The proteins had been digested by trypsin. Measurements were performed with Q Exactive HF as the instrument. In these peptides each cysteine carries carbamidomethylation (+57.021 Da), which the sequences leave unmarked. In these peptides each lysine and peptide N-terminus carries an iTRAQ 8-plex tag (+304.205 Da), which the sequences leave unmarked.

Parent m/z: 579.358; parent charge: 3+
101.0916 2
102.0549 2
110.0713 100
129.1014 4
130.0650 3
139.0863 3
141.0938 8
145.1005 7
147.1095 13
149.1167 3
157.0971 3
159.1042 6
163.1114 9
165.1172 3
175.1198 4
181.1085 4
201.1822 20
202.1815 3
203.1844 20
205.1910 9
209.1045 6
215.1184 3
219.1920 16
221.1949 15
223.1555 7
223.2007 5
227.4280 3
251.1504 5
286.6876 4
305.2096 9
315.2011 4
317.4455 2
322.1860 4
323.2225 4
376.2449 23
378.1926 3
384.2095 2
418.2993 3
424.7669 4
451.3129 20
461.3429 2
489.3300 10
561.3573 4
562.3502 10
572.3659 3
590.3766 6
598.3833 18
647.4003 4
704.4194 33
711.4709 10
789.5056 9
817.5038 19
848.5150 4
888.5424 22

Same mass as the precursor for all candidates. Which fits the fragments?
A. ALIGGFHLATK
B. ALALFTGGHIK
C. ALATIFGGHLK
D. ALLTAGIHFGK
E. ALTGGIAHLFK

Option E: ALTGGIAHLFK.

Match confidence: 0.99
Annotation:
110.0713	Imm-H
223.1555	int. HL-CO
251.1504	int. HL
305.2096	intact tag
322.1860	int. IAH
376.2449	b1
424.7669	y4 2+
451.3129	y1
461.3429	a2
489.3300	b2
572.3659	b3-H2O
590.3766	b3
598.3833	y2
647.4003	b4
704.4194	b5
711.4709	y3
789.5056	a6
817.5038	b6
848.5150	y4
888.5424	b7